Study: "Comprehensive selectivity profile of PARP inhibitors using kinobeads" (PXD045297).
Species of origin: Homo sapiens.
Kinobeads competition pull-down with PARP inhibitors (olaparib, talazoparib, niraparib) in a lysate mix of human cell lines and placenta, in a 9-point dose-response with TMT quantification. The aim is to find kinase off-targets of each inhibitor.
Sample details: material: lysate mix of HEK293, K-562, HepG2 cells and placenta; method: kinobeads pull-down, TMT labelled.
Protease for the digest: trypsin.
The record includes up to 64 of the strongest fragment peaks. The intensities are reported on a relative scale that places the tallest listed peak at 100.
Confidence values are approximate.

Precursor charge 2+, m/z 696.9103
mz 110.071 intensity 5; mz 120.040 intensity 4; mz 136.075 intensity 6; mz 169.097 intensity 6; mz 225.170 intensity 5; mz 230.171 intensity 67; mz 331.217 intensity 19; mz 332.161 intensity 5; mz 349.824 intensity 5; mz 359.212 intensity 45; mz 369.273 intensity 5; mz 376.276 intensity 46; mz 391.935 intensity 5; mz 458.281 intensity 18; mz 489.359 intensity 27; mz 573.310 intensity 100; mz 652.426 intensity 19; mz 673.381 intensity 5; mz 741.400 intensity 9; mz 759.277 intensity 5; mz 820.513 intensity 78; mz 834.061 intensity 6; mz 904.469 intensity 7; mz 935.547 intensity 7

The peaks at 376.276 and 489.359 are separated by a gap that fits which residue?
Gap of 113.083 observed, consistent with residue mass 113.084 for leucine or isoleucine (L/I).

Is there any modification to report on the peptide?
Yes, report a TMT 6/10/11-plex tag on the N-terminus and a TMT 6/10/11-plex tag on K8.

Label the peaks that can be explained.
ion	m/z
y1 +K[+229.1629]	376.276
y2 +I	489.359
y3 +Y	652.426
y5 +PA	820.513
y6 +D	935.547
b1 +[+229.1629]-E	359.212
b2 +V	458.281
b3 +D	573.310
b5 +PA	741.400
b6 +Y	904.469
a1	331.217
internal PA	169.097
internal PAY	332.161
imm(Y)	136.075
intact tag	230.171

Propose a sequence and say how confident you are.
[+229.1629]-EVDPAYIK[+229.1629], probability 0.99

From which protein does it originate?
Ephrin type-B receptor 6 (EPHB6, O15197), residues 664 to 671.